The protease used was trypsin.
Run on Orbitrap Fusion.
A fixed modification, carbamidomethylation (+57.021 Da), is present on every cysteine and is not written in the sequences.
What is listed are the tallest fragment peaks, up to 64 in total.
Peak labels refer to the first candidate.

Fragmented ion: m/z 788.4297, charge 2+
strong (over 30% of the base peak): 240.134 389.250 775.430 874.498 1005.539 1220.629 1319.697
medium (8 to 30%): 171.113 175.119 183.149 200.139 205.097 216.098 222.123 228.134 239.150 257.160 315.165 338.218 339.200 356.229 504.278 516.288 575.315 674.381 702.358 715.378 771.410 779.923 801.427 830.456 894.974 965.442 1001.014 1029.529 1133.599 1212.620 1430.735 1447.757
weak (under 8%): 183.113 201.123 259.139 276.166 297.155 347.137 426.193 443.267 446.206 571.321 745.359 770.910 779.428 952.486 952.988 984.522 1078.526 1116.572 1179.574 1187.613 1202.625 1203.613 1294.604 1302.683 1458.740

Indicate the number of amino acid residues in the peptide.
The peptide has 14 residues.

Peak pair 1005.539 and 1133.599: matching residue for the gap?
That is a gap of 128.060, so it matches glutamine (Q) (residue mass 128.059).

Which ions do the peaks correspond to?
175.119 [y1], 276.166 [y2], 389.250 [y3], 504.278 [y4], 575.315 [y5], 674.381 [y6], 775.430 [y7], 874.498 [y8], 1005.539 [y9], 1133.599 [y10], 1220.629 [y11], 1319.697 [y12], 1447.757 [y13], 257.160 [b2], 356.229 [b3], 571.321 [b5], 702.358 [b6], 801.427 [b7], 1187.613 [b11], 259.139 [y2-NH3], 1116.572 [y10-NH3], 1202.625 [y11-H2O], 1203.613 [y11-NH3], 1430.735 [y13-NH3], 715.378 [y13-H2O++], 239.150 [b2-H2O], 240.134 [b2-NH3], 338.218 [b3-H2O], 339.200 [b3-NH3], 984.522 [b9-NH3], 779.428 [p-H2O++], 779.923 [p-NH3++], 183.113 [internal VT-H2O], 200.139 [internal QV-CO], 201.123 [internal VT], 216.098 [internal SQ], 228.134 [internal QV], 297.155 [internal QVS-H2O], 315.165 [internal QVS], 347.137 [internal SQM], 446.206 [internal VSQM]

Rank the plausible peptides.
KQVSQMVTVADLTR
Estimated probability: 0.99
Apparently also in the isolation window: VALDTIGYNDAGNVR (2+, m/z 789.40): 171.113 [b2], 516.288 [y5], 745.359 [y7], 965.442 [y9], 1078.526 [y10], 1179.574 [y11], 1294.604 [y12]